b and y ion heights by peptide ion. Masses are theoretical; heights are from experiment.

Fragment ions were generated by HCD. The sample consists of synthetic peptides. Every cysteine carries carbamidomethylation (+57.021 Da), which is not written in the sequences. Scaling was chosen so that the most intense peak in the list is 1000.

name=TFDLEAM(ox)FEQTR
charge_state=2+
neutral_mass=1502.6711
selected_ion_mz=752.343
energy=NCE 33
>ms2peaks
364.150; 1000 <b3>
898.409; 691 <y7>
249.123; 453 <b2>
1027.451; 433 <y8>
680.336; 399 <y5>
1255.562; 388 <y10>
175.119; 378 <y1>
404.225; 243 <y3>
827.372; 231 <y6>
1140.535; 219 <y9>
276.167; 147 <y2>
533.268; 134 <y4>
606.277; 53 <b5>

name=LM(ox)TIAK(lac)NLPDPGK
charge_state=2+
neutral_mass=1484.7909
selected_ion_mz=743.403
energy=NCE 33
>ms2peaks
301.187; 1000 <y3>
513.267; 610 <y5>
1011.547; 507 <y9>
1225.679; 390 <y11>
261.127; 364 <b2>
362.174; 297 <b3>
940.510; 214 <y8>
740.394; 192 <y7>
1124.631; 183 <y10>
147.113; 182 <y1>
626.351; 109 <y6>
204.134; 101 <y2>
973.539; 45 <b8>
416.214; 42 <y4>

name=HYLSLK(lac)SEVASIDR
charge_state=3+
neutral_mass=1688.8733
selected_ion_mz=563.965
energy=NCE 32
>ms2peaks
175.119; 1000 <y1>
876.442; 888 <y8>
561.299; 817 <y5>
660.367; 663 <y6>
814.446; 440 <b6>
490.262; 436 <y4>
789.410; 300 <y7>
403.230; 242 <y3>
414.214; 188 <b3>
1030.520; 187 <b8>
595.325; 146 <y10^2>
901.478; 112 <b7>
501.246; 104 <b4>
301.130; 85 <b2>
1129.589; 71 <b9>
395.209; 67 <y7^2>
330.687; 51 <y6^2>
1076.558; 20 <y9>